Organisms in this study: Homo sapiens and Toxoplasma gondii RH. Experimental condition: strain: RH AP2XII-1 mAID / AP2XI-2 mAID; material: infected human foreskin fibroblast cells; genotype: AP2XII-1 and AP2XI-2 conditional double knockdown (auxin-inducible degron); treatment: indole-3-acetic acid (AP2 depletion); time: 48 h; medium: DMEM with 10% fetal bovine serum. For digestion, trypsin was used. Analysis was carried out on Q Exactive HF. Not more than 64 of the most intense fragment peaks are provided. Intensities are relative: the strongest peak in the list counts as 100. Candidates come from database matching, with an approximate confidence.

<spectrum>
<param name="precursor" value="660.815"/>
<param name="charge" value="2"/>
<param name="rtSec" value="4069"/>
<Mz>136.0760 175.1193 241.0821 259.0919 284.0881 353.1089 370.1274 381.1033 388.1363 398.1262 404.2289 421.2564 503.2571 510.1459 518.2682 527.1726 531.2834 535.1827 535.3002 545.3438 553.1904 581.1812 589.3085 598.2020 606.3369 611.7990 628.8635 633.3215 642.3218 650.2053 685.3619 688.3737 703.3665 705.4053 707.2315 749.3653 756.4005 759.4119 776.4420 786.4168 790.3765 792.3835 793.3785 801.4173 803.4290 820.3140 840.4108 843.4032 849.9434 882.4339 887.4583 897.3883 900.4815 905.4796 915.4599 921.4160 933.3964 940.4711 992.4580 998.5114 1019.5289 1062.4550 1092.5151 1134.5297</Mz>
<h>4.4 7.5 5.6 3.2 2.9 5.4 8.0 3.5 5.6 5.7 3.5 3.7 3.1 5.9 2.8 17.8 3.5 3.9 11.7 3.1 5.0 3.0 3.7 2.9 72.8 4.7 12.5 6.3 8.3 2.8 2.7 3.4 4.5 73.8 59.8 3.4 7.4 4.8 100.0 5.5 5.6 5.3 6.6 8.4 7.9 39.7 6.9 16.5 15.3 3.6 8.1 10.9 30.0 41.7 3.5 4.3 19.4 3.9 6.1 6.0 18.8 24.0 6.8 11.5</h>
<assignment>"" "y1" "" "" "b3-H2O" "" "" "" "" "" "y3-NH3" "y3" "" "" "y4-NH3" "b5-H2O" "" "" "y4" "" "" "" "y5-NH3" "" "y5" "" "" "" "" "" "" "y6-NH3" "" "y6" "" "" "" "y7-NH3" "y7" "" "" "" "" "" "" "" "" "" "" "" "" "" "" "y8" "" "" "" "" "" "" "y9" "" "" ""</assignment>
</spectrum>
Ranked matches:
#1 EGDNEAVANFVR	99%
Formula: C55H85N17O21 | Calculated mass: 1319.6106 Da | Intensity explained: 46% | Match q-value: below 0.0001 | Protein match: MIF4G domain-containing protein (BN1205_016290, B9Q5H6) | Protein positions: 1097-1108 | Measured neutral mass: 1319.615 Da | Stretches of unproven order: E1-D3, F10-V11